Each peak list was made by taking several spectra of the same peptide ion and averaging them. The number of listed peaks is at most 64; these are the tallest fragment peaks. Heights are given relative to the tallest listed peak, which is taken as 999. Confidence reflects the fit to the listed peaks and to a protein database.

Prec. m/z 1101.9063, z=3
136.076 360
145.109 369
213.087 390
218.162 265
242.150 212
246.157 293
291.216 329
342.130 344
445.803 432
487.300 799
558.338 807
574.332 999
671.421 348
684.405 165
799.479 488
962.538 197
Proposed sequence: [iTRAQ4plex]-TLQALQYIQENPDEVC[Carbamidomethyl]PAGWK[iTRAQ4plex]PGEK[iTRAQ4plex]
ID confidence: strong, 90%
PTMs: an iTRAQ 4-plex tag on the N-terminus, carbamidomethylation on C16, an iTRAQ 4-plex tag on K21 and an iTRAQ 4-plex tag on K25 | Molecular formula: C139[13C]9H231N36[15N]3O44S | Calculated monoisotopic mass: 3302.6971 Da | Matched intensity: 94% | Backbone bonds with an ion: 8 of 24 | Protein match: 2-Cys peroxiredoxin BAS1, chloroplastic (BAS1, Q96291) | Protein's organism: Arabidopsis thaliana | Order not fixed by the main ion series: L2-Q3, I8-K21, P22-E24
Annotated peaks: imm. Y at 136.076, tag ion at 145.109, int(PD) at 213.087, a1 at 218.162, int(LQ) at 242.150, b1 at 246.157, y1 at 291.216, int(PDE) at 342.130, b3 at 487.300, b4 at 558.338, y4 at 574.332, b5 at 671.421, int(PAGWK[iTRAQ4plex]) at 684.405, b6 at 799.479, b7 at 962.538

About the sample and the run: Origin (species): Arabidopsis thaliana. MS/MS fragmentation: HCD.